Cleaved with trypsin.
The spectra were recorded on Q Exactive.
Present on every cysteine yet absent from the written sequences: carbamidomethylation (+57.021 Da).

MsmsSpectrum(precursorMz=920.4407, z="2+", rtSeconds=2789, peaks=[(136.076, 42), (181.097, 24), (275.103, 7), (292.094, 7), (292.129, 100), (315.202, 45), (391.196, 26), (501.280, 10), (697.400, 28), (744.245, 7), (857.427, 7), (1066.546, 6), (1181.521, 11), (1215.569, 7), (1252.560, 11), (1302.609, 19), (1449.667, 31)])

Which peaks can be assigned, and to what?
y3 = 315.202; y4 = 501.280; y6 = 697.400; y7 = 857.427; y11 = 1215.569; y12 = 1302.609; y13 = 1449.667; b2 = 292.129; b3 = 391.196; b2-NH3 = 275.103; Imm-Y = 136.076

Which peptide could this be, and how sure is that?
- YQVFSDTAACPVWPAK (prob. 99%)

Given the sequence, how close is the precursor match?
A theoretical m/z of 920.4404 puts the error at +0.4 ppm.

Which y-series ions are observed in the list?
y3, y4, y6, y7, y11, y12 and y13.

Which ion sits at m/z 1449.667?
The m/z 1449.667 peak is y13, meaning the last 13 residues (FSDTAACPVWPAK), charge 1+.